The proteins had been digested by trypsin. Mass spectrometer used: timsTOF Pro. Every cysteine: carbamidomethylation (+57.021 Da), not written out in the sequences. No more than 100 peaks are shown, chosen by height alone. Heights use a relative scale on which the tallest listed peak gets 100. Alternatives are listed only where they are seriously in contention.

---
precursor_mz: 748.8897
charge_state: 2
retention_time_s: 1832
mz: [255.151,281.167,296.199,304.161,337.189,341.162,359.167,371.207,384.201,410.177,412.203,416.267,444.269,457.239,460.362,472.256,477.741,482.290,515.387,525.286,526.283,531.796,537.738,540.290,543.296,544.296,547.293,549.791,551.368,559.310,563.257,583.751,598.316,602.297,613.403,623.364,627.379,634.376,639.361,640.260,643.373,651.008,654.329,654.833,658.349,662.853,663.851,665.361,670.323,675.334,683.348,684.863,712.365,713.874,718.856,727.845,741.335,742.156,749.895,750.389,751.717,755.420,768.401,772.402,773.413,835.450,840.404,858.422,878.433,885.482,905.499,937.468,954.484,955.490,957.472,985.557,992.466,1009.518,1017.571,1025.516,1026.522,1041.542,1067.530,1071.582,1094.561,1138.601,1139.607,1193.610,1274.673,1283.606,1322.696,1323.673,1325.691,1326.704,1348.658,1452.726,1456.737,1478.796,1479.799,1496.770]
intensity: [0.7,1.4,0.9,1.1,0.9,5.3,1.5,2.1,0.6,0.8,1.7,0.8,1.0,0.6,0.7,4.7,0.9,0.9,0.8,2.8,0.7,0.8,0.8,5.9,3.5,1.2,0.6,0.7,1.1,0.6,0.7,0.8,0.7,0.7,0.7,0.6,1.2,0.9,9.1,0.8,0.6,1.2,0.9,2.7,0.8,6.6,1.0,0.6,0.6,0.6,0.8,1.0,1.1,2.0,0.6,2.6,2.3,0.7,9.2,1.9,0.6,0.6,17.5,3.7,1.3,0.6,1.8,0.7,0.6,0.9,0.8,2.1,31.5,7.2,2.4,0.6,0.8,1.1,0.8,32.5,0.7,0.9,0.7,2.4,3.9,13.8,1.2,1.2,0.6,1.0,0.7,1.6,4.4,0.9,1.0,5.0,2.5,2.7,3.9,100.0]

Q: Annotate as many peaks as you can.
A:
ion	m/z
y2	304.16
y4	540.29
y5	639.36
y6	768.40
y7	954.48
y7++	477.74
y8	1025.52
y9	1138.60
y10++	662.85
b3	359.17
b4	472.26
b5	543.30
b7	858.42
b8	957.47
b9	1094.56
b10	1193.61
y7-NH3	937.47
y10-NH3++	654.33
b3-H2O	341.16
b5-H2O	525.29
b7-H2O	840.40
precursor	1496.77
int. WLA	371.21
b5 isotope	544.30
y7 isotope	955.49
y8 isotope	1026.52
y9 isotope	1139.61

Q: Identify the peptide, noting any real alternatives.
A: ATWLAWEVHVER
Confidence: 99%
Close rivals: none found

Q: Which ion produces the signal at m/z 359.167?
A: The peak at m/z 359.167 is the ion b3, which here means the first 3 residues (ATW), charge 1+.

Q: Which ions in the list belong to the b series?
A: b3, b4, b5, b7, b8, b9 and b10.